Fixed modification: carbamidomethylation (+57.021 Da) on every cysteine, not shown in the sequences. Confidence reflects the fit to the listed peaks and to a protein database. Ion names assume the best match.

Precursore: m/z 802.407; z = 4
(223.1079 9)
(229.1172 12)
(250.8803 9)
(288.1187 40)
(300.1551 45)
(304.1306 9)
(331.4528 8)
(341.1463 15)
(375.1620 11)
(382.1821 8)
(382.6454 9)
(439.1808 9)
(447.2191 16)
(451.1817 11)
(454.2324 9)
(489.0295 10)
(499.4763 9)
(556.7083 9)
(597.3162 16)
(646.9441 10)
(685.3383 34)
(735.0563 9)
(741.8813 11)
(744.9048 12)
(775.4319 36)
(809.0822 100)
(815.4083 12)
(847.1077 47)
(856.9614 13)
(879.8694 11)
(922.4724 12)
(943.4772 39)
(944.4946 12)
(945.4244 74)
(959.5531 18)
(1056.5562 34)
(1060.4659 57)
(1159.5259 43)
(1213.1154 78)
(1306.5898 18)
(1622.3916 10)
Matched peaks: 943.4772 [y9] | 1056.5562 [y10 +I] | 597.3162 [y11++ +H] | 744.9048 [y14++ +PVV] | 856.9614 [y16++ +HS] | 922.4724 [y17++ +M] | 1213.1154 [y22++] | 809.0822 [y22+++] | 382.1821 [b3 +AFY] | 288.1187 [int SAE] | 300.1551 [int EGL] | 341.1463 [int PEN] | 451.1817 [int YSAE]
Proposed peptide: AFYSAEIPENIQMHSPVVHIQANSPEGLK - high, 90%
Formula: C143H220N38O44S | Monoisotopic mass: 3205.5866 Da | Matched intensity: 44% | Backbone bonds with an ion: 8 of 28 | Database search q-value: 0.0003 | Measured neutral mass: 3205.599 Da | Order taken from the database: A1-Y3, S4-I7, P8-Q12, H14-S15, P16-V18, Q21-K29

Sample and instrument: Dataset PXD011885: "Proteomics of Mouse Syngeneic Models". The sample was taken from Mus musculus. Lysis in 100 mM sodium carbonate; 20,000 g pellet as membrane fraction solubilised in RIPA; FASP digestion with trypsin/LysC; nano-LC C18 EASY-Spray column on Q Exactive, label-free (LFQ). Recorded for this sample: strain: LLCsr; tumor type: lung cancer; extract: membrane-enriched fraction. Digest: trypsin. Peptides were fragmented with HCD and the spectra were recorded on Q Exactive.